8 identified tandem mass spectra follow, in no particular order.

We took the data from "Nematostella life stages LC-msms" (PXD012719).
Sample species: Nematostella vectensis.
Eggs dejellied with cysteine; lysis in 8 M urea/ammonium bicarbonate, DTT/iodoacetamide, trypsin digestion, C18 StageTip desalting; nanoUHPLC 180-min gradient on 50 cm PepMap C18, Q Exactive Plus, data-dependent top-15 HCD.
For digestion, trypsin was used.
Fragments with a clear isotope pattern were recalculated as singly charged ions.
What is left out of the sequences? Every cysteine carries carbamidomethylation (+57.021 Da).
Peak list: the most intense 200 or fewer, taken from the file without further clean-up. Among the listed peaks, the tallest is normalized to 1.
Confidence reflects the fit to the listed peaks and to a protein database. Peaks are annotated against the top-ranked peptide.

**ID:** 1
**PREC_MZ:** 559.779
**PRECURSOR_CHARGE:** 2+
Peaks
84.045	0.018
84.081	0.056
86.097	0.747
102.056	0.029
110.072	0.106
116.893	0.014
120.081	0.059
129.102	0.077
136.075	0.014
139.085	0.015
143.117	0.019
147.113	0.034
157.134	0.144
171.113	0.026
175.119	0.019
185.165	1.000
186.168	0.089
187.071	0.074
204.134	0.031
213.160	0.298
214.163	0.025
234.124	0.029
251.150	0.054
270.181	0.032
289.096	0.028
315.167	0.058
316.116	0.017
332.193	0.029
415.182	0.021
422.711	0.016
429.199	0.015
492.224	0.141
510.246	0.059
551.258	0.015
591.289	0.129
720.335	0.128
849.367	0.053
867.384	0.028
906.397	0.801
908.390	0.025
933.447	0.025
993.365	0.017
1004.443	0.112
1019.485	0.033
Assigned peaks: 147.11 y1 +K | 204.13 y2 +G | 332.19 y3 +Q | 492.22 y4 +C | 591.29 y5 +V | 720.34 y6 +E | 849.37 y7 +E | 906.40 y8 +G | 1019.49 y9 +L | 510.25 y9++ | 213.16 b2 +VL | 270.18 b3 +G | 129.10 y1-H2O | 315.17 y3-NH3 | 185.17 a2 | 551.26 p-NH3++ | 143.12 internal LG-CO | 171.11 internal LG | 187.07 internal GE | 289.10 internal CQ | 316.12 internal GEE | 415.18 internal GEEV | 429.20 internal LGEE | 84.05 imm(E-H2O) | 84.08 imm(K-NH3) | 86.10 imm(L/I) | 102.06 imm(E) | 186.17 a2 isotope | 214.16 b2 isotope
Rank 1: VLGEEVCQGK
P(correct): 99%
Protein match: Transgelin (NEMVEDRAFT_v1g195118, A7T059)

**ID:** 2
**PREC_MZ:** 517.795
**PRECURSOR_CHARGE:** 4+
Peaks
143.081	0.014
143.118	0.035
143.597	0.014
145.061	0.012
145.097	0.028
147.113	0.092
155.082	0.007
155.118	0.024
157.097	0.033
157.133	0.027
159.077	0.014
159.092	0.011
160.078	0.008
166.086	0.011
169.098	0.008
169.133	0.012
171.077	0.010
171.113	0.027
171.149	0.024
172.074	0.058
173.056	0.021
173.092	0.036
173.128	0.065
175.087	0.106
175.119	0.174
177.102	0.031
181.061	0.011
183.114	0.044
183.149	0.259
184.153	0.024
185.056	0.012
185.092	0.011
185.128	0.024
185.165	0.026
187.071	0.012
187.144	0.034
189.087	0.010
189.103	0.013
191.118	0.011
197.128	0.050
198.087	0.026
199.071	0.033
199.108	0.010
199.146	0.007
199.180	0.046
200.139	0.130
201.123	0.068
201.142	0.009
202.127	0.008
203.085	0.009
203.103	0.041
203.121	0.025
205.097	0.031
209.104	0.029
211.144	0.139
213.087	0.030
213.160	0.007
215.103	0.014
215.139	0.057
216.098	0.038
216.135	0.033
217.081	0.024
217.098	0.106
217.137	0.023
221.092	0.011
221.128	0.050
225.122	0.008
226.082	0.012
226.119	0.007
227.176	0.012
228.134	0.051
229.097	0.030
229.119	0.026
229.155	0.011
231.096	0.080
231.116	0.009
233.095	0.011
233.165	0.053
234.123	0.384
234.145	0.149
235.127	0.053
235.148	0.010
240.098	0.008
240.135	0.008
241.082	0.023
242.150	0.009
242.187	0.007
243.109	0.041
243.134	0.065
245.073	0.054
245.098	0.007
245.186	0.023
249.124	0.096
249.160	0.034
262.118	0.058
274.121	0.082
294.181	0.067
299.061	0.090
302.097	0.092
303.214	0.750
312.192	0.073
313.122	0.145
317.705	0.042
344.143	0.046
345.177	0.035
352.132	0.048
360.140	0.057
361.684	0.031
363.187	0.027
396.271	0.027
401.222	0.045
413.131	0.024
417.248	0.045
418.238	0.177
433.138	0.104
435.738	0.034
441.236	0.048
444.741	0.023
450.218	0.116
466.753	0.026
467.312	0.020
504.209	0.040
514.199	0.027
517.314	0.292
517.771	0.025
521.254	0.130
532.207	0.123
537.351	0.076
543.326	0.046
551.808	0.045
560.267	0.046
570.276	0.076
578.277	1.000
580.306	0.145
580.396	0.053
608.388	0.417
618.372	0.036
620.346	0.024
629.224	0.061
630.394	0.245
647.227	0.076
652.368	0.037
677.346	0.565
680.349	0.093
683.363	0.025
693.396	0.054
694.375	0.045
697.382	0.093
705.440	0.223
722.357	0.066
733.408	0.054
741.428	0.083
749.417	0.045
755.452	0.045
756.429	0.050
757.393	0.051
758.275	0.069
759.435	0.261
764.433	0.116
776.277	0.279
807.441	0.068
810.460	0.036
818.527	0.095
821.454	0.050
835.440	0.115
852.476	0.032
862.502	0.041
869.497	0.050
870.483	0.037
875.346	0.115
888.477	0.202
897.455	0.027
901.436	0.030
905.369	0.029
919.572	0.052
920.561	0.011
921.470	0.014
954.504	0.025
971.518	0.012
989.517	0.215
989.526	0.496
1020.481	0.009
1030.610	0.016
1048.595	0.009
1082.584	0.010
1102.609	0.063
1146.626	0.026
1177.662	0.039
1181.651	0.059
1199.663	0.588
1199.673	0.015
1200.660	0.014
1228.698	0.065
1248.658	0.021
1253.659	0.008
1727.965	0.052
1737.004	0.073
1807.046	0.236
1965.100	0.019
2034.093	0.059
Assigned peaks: 175.12 y1 +R | 303.21 y2 +K | 418.24 y3 +D | 630.39 y5 +IV | 759.44 y6 +E | 888.48 y7 +E | 444.74 y7++ | 989.53 y8 +T | 1102.61 y9 +I | 551.81 y9++ | 1199.66 y10 +P | 1807.05 y16 | 262.12 b2 +NF | 869.50 b8 | 143.60 y2-NH3++ | 741.43 y6-H2O | 435.74 y7-H2O++ | 971.52 y8-H2O | 1181.65 y10-H2O | 852.48 b8-NH3 | 234.12 a2 | 294.18 internal PIT-H2O | 312.19 internal PIT | 360.14 internal TEE | 441.24 internal PITE | 570.28 internal PITEE | 683.36 internal PITEEI | 235.13 a2 isotope | 1200.66 y10 isotope
Rank 1: NFAGRPLLPITEEIVDKR
P(correct): 99%
Protein match: Uncharacterized protein (NEMVEDRAFT_v1g107875, A7S7U4)

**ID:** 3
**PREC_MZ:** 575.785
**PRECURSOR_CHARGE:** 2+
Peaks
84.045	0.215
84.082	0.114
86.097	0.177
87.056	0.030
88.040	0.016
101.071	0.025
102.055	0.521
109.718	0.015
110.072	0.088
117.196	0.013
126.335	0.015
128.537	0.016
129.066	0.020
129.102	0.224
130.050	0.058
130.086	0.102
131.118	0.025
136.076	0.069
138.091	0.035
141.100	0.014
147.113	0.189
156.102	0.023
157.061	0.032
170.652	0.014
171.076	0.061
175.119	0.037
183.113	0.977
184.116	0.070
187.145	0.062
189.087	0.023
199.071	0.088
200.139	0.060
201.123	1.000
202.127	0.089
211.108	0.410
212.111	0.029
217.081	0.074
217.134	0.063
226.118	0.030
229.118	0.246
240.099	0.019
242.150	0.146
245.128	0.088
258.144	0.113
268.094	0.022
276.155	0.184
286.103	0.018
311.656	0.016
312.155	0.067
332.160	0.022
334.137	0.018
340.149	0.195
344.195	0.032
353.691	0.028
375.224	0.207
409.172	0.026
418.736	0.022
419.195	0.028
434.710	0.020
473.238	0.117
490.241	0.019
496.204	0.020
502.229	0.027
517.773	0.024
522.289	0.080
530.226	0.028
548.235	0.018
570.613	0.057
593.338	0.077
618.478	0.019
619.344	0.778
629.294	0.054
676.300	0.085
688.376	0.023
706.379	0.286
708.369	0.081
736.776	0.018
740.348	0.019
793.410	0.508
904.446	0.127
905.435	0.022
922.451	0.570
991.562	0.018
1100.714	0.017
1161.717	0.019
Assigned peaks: 147.11 y1 +K | 276.16 y2 +E | 375.22 y3 +V | 522.29 y4 +F | 619.34 y5 +P | 706.38 y6 +S | 353.69 y6++ | 793.41 y7 +S | 922.45 y8 +E | 229.12 b2 +EV | 129.10 y1-H2O | 130.09 y1-NH3 | 258.14 y2-H2O | 904.45 y8-H2O | 211.11 b2-H2O | 340.15 b3-H2O | 102.06 a1 | 201.12 a2 | 189.09 internal ES-CO | 199.07 internal ES-H2O | 217.08 internal ES | 217.13 internal PF-CO | 245.13 internal PF | 332.16 internal SPF | 344.20 internal PFV | 419.20 internal SSPF | 473.24 internal PFVE | 84.05 imm(E-H2O) | 84.08 imm(K-NH3) | 202.13 a2 isotope | 212.11 b2-H2O isotope
Rank 1: EVESSPFVEK
P(correct): 99%
Protein match: Histidine kinase/HSP90-like ATPase domain-containing protein (NEMVEDRAFT_v1g181671, A7RT97)

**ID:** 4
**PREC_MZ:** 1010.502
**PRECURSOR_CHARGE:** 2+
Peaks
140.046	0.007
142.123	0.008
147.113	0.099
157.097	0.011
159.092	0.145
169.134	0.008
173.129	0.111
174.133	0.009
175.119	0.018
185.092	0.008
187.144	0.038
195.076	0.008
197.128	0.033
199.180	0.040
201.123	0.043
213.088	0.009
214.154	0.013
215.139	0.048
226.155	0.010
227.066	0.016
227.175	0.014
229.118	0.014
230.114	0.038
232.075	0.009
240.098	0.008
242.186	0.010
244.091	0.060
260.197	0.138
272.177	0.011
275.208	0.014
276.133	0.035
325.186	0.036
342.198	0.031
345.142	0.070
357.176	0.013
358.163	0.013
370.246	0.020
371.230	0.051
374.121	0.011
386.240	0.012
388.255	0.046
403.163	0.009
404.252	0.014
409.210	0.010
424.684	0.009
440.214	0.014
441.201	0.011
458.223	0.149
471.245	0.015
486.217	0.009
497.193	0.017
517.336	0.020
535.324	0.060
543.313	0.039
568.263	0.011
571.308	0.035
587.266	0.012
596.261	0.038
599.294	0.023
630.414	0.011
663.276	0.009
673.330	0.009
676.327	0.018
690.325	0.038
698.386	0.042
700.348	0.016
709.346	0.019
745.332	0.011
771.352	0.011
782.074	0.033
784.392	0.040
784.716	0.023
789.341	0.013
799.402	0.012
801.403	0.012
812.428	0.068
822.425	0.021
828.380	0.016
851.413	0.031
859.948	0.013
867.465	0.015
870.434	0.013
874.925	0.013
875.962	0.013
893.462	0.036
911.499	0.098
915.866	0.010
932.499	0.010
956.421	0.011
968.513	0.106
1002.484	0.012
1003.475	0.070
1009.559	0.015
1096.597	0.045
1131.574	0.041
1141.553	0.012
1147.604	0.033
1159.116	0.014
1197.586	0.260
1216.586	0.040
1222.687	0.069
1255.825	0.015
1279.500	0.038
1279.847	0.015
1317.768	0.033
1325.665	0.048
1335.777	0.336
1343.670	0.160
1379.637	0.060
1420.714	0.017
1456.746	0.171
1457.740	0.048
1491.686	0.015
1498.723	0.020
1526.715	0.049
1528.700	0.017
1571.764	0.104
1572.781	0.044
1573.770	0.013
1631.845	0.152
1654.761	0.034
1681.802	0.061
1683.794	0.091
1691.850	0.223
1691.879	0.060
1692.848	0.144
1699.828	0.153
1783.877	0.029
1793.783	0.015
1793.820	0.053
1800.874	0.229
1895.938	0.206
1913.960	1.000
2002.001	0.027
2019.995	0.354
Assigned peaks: 147.11 y1 +K | 275.21 y2 +K | 404.25 y3 +E | 517.34 y4 +I | 630.41 y5 +I | 1147.60 y9 | 1420.71 y11 +CI | 1793.82 y14 +DEE | 227.18 b2 +II | 342.20 b3 +D | 471.25 b4 +E | 386.24 y3-H2O | 199.18 a2 | 2020.00 p
Rank 1: IIDEECIEMEQIIEKK
P(correct): 90%
Protein match: Uncharacterized protein (NEMVEDRAFT_v1g63023, A7RM94)

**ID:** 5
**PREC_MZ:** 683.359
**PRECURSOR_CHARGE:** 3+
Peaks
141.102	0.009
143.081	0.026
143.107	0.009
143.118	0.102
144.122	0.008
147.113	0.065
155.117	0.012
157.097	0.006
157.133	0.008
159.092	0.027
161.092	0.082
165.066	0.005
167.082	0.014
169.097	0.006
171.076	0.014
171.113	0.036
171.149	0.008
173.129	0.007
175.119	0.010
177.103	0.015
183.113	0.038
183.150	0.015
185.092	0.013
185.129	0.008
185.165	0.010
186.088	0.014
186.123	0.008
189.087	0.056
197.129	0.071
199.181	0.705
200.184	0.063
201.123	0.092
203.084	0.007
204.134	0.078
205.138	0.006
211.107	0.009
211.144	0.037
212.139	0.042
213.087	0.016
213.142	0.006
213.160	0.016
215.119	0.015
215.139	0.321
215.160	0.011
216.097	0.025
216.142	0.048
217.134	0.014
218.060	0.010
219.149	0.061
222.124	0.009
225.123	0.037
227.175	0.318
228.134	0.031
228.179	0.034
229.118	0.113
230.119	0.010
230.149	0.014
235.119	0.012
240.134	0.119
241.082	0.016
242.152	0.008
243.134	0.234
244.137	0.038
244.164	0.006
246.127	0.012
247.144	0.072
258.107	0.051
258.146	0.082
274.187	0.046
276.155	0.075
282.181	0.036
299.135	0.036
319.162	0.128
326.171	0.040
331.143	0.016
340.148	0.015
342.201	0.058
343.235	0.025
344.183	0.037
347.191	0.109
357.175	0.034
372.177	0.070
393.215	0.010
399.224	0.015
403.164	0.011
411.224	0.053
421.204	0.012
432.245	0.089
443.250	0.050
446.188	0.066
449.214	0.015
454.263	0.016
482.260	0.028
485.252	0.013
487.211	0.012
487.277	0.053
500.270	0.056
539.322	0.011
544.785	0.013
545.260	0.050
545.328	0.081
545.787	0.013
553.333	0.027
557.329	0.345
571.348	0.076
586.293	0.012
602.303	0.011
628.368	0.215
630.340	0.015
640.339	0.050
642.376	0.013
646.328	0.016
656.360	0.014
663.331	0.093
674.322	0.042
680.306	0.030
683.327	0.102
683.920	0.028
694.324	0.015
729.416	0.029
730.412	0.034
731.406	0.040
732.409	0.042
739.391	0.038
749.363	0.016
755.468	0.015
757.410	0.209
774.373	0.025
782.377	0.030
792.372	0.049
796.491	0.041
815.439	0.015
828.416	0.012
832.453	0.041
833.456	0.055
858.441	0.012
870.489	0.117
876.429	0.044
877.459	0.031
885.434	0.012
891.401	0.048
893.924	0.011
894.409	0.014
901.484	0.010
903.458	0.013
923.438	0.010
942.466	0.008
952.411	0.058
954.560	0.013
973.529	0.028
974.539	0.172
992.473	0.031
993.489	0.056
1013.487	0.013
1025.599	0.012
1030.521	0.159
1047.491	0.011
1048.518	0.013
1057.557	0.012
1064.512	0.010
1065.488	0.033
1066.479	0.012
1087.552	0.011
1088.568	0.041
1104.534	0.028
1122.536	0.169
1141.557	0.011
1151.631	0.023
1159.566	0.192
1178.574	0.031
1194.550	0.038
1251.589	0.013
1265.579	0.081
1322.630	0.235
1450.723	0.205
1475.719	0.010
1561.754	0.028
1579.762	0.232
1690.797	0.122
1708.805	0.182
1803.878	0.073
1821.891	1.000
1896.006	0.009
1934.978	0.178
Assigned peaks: 147.11 y1 +K | 276.16 y2 +E | 347.19 y3 +A | 557.33 y5 +PL | 628.37 y6 +A | 757.41 y7 +E | 870.49 y8 +L | 1030.52 y9 +C | 1159.57 y10 +E | 1322.63 y11 +Y | 1450.72 y12 +K | 1579.76 y13 +E | 1708.81 y14 +E | 1821.89 y15 +L | 1934.98 y16 +I | 227.18 b2 +II | 1178.57 b9 | 646.33 b10++ +L | 258.15 y2-H2O | 443.25 y4-NH3 | 539.32 y5-H2O | 739.39 y7-H2O | 1013.49 y9-NH3 | 1141.56 y10-H2O | 1561.75 y13-H2O | 1690.80 y14-H2O | 1803.88 y15-H2O | 199.18 a2 | 141.10 internal AP-CO | 157.13 internal LA-CO | 169.10 internal AP | 183.15 internal PL-CO | 185.13 internal LA | 211.14 internal PL | 215.14 internal LE-CO | 225.12 internal LE-H2O | 243.13 internal LE | 282.18 internal APL | 372.18 internal LEE | 403.16 internal ECL | 411.22 internal LEAP | 421.20 internal EKY | 500.27 internal LEEK | 200.18 a2 isotope | 216.14 internal LE-CO isotope | 228.18 b2 isotope | 244.14 internal LE isotope
Rank 1: IILEEKYECLEAPLAEK
P(correct): 99%
Protein match: Spectrin beta chain (NEMVEDRAFT_v1g165235, A7S1C0)

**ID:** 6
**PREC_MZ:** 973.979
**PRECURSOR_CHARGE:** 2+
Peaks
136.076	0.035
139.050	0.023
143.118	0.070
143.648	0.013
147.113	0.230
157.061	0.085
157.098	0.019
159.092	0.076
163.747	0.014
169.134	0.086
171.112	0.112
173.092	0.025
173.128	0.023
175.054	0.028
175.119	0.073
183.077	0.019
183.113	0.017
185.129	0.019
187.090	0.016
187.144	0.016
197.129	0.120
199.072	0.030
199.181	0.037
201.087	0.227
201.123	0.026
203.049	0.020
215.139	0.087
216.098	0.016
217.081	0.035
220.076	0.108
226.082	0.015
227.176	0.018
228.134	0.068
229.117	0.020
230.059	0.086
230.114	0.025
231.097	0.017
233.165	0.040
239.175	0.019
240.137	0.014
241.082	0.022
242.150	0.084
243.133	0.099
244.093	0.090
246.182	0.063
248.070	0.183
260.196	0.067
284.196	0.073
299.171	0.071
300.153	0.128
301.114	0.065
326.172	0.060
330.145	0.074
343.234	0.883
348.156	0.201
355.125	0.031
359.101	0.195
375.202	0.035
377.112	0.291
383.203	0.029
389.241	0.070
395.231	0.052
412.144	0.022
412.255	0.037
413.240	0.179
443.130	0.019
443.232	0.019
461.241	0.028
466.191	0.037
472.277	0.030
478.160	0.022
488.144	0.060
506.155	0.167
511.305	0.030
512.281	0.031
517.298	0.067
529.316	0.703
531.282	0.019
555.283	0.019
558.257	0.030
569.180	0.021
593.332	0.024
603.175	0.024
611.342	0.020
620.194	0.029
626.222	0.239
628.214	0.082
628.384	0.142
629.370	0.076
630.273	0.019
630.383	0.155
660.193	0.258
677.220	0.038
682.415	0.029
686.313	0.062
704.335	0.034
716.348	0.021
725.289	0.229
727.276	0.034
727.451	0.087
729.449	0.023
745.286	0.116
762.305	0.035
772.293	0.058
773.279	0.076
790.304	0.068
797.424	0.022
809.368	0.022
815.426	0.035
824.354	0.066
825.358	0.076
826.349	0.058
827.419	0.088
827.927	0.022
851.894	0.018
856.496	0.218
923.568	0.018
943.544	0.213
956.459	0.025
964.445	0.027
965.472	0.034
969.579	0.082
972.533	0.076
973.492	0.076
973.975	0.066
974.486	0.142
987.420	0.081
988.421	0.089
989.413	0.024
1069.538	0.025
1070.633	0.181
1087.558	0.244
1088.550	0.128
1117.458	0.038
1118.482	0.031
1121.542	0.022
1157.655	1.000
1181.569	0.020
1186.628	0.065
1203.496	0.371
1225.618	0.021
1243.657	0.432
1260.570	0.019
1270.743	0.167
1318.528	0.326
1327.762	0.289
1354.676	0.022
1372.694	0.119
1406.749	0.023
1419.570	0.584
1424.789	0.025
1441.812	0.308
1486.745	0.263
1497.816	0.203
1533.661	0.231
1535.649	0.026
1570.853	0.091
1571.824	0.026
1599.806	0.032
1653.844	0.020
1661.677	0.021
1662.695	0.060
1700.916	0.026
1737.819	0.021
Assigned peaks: 147.11 y1 +K | 246.18 y2 +V | 343.23 y3 +P | 529.32 y4 +W | 628.38 y5 +V | 727.45 y6 +V | 856.50 y7 +E | 969.58 y8 +L | 1070.63 y9 +T | 1157.66 y10 +S | 1270.74 y11 +I | 1327.76 y12 +G | 1441.81 y13 +N | 1570.85 y14 +E | 248.07 b2 +CS | 377.11 b3 +E | 506.16 b4 +E | 620.19 b5 +N | 677.22 b6 +G | 790.30 b7 +I | 511.31 y4-H2O | 512.28 y4-NH3 | 1424.79 y13-NH3 | 230.06 b2-H2O | 359.10 b3-H2O | 488.14 b4-H2O | 603.18 b5-NH3 | 660.19 b6-NH3 | 772.29 b7-H2O | 773.28 b7-NH3 | 1203.50 b11-NH3 | 220.08 a2 | 478.16 a4 | 762.31 a7 | 965.47 p-NH3++ | 973.98 p++ | 143.12 internal GI-CO | 169.13 internal PV-CO | 171.11 internal GI | 173.13 internal IS-CO | 183.11 internal IS-H2O | 187.14 internal TL-CO | 197.13 internal PV | 199.07 internal SE-H2O | 201.12 internal IS | 215.14 internal TL | 216.10 internal EN-CO | 217.08 internal SE | 226.08 internal EN-H2O | 229.12 internal EV | 243.13 internal LE | 244.09 internal EN | 301.11 internal ENG | 159.09 imm(W) | 974.49 p++ isotope
Rank 1: CSEENGISTLEVVWPVK
P(correct): 99%
Protein match: Lysosome-associated membrane glycoprotein 5 (NEMVEDRAFT_v1g232242, A7RTH6)

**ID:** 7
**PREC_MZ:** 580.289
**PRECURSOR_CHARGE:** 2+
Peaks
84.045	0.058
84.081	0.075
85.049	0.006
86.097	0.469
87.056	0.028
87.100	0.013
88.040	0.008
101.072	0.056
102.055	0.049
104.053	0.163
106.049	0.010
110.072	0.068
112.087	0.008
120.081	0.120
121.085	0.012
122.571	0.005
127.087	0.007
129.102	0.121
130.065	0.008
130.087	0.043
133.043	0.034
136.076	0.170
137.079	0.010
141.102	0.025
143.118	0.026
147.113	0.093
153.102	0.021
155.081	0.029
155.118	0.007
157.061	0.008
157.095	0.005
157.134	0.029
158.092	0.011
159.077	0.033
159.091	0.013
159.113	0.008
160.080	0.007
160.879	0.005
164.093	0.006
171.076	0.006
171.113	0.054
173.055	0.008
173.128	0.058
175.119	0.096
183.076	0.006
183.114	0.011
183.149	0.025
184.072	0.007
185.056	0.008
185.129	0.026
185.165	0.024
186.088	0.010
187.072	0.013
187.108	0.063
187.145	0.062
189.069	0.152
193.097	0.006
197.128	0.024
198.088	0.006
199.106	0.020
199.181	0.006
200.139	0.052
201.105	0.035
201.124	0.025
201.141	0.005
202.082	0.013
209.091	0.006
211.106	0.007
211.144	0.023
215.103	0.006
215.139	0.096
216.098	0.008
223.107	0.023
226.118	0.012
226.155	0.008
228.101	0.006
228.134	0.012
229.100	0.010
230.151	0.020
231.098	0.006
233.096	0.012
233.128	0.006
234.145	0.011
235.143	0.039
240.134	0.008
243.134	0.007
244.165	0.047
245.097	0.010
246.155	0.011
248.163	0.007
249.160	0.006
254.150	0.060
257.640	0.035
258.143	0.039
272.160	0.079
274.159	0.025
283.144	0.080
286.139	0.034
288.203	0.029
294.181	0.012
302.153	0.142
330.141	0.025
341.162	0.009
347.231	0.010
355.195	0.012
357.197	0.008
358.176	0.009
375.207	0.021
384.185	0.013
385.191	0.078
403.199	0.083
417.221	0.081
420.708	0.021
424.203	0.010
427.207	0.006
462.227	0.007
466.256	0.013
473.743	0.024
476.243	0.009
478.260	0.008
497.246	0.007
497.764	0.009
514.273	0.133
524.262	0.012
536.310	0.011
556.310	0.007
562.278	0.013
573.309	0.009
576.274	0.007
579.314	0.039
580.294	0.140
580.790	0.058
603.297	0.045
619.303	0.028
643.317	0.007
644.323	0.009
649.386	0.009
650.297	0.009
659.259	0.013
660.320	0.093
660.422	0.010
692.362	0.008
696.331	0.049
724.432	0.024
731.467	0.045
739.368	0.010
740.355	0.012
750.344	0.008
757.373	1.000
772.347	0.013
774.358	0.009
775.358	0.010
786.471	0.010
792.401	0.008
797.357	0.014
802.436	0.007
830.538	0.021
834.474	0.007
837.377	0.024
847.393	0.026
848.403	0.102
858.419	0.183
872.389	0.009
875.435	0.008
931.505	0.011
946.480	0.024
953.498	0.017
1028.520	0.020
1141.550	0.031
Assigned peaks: 175.12 y1 +R | 246.16 y2 +A | 417.22 y5 +GGG | 603.30 y6 +W | 660.32 y7 +G | 757.37 y8 +P | 858.42 y9 +T | 1028.52 y11 +GL | 189.07 b2 +MG | 302.15 b3 +L | 403.20 b4 +T | 158.09 y1-NH3 | 740.36 y8-NH3 | 420.71 y9-H2O++ | 953.50 y10-H2O | 385.19 b4-H2O | 274.16 a3 | 375.21 a4 | 127.09 internal PG-CO | 143.12 internal GL-CO | 155.08 internal PG | 171.11 internal GL | 186.09 internal GGA | 187.15 internal LT-CO | 197.13 internal LT-H2O | 199.11 internal TP | 215.14 internal LT | 254.15 internal GLT-H2O | 272.16 internal GLT | 341.16 internal PGW | 86.10 imm(L/I) | 104.05 imm(M) | 112.09 imm(R-NH3) | 159.09 imm(W) | 87.10 imm(L/I) isotope
Rank 1: MGLTPGWGGGAR
P(correct): 99%
Protein match: Ethylmalonyl-CoA decarboxylase (NEMVEDRAFT_v1g227269, A7SJU2)

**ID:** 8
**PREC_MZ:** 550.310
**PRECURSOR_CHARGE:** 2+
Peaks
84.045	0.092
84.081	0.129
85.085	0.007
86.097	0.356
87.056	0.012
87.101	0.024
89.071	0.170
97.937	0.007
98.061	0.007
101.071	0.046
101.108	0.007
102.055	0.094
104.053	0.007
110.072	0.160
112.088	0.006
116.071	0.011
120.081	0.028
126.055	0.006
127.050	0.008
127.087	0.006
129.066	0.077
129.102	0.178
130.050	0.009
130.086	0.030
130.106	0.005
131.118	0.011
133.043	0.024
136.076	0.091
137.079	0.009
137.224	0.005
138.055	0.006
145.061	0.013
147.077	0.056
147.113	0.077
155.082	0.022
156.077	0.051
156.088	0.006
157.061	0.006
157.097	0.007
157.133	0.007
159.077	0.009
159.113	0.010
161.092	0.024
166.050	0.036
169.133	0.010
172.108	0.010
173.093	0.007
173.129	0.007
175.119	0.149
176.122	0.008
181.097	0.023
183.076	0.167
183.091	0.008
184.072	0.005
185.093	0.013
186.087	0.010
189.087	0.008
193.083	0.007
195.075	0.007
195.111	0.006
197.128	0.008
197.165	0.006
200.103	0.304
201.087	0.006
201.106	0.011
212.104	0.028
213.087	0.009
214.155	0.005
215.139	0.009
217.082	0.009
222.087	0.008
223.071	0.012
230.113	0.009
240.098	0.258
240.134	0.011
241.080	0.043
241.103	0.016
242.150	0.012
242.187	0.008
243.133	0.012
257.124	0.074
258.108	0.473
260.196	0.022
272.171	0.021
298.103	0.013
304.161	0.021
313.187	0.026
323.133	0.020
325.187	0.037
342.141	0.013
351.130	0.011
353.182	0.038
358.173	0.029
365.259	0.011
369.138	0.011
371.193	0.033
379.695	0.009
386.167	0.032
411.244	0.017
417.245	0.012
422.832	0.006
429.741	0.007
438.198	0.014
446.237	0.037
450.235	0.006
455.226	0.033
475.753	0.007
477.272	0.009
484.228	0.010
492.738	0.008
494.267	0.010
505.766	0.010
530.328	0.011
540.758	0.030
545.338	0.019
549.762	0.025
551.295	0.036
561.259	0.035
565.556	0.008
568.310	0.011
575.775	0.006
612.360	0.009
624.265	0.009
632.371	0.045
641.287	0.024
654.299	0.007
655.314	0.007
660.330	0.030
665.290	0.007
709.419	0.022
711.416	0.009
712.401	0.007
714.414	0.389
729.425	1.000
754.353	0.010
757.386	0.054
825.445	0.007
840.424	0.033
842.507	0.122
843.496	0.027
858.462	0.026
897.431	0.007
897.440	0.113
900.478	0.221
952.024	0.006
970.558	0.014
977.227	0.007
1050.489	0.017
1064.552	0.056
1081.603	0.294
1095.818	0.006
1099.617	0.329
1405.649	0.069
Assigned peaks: 175.12 y1 +R | 304.16 y2 +E | 417.25 y3 +L | 545.34 y4 +K | 632.37 y5 +S | 729.43 y6 +P | 842.51 y7 +I | 970.56 y8 +Q | 258.11 b2 +EQ | 371.19 b3 +I | 711.42 y6-H2O | 712.40 y6-NH3 | 477.27 y8-NH3++ | 240.10 b2-H2O | 241.08 b2-NH3 | 353.18 b3-H2O | 450.24 b4-H2O | 102.06 a1 | 230.11 a2 | 313.19 internal PSK | 84.05 imm(E-H2O) | 84.08 imm(K-NH3) | 86.10 imm(L/I) | 101.07 imm(Q) | 101.11 imm(K) | 112.09 imm(R-NH3) | 85.09 imm(K-NH3) isotope | 87.10 imm(L/I) isotope | 176.12 y1 isotope | 241.10 b2-H2O isotope
Rank 1: EQIPSKLER
P(correct): 99%
Protein match: Uncharacterized protein (NEMVEDRAFT_v1g232380, A7RX37)